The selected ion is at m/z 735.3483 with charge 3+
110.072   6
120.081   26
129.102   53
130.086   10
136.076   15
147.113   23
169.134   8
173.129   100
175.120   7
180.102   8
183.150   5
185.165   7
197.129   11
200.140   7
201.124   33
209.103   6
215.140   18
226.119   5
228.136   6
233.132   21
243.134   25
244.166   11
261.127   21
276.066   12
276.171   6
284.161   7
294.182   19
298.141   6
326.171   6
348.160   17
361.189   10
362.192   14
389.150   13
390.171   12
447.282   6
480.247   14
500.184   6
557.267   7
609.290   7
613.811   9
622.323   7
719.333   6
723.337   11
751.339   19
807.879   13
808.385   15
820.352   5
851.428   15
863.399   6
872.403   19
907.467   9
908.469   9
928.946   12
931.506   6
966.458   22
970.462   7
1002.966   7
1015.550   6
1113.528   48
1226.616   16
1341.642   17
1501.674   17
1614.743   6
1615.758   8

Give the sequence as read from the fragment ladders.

Precursor record: m/z 735.3483 | charge 3+ | neutral mass 2203.023 Da.

y series read C-terminus first; origin at water plus a proton (19.018):
y1 147.113: +128.095 = K
y2 294.182: +147.069 = F
y? 480.247: +186.065 = a gap that could be W, or A + D, or E + G
y? 609.290: +129.043 = E
y? 723.337: +114.047 = N
y? 851.428: +128.091 = K
y? 966.458: +115.030 = D
y? 1113.528: +147.070 = F
y? 1226.616: +113.088 = L/I
y? 1341.642: +115.026 = D
y? 1501.674: +160.032 = C(+57.02)
y? 1614.743: +113.069 = L/I
Interval from the last y ion to the full peptide (MH+): 589.29 = a gap (residues unknown)

b ladder from the N-terminus, baseline proton = 1.007:
b2 201.124: +200.117 = a gap that could be L/I + S, or T + V
b3 348.160: +147.036 = M(+15.99)
b? 863.399: +515.239 = a gap (residues unknown)

The complement of y 1614.743 lies 242.13 from b 348.160: a gap that could be E + L/I, or K + N

These singly charged ions give only part of the sequence: {200.117}M[+15.9949]{242.13}LC[+57.0215]DLFDKNE{186.065}FK. L is written for L/I.

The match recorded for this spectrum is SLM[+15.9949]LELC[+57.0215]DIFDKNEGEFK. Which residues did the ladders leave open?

SL weighs 200.116, for the gap of 200.117.
LE weighs 242.127, for the gap of 242.13.
GE weighs 186.064, for the gap of 186.065.
Its calculated mass is 2203.018 Da, and the precursor gives 2203.023.

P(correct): 99%
Fragment assignments:
- 147.113: y1
- 294.182: y2
- 480.247: y4
- 609.290: y5
- 723.337: y6
- 851.428: y7
- 966.458: y8
- 1113.528: y9
- 557.267: y9++
- 1226.616: y10
- 613.811: y10++
- 1341.642: y11
- 1501.674: y12
- 751.339: y12++
- 1614.743: y13
- 807.879: y13++
- 872.403: y14++
- 928.946: y15++
- 201.124: b2
- 348.160: b3
- 863.399: b7
- 129.102: y1-H2O
- 130.086: y1-NH3
- 276.171: y2-H2O
- 284.161: b3-CH4SO
- 173.129: a2
- 215.140: int(LE-CO)
- 233.132: int(LM[+15.9949]-CO)
- 243.134: int(LE)
- 261.127: int(LM[+15.9949])
- 276.066: int(C[+57.0215]D)
- 389.150: int(LC[+57.0215]D)
- 390.171: int(M[+15.9949]LE)
- 120.081: imm F
- 808.385: y13++ iso1
- 1615.758: y13 iso1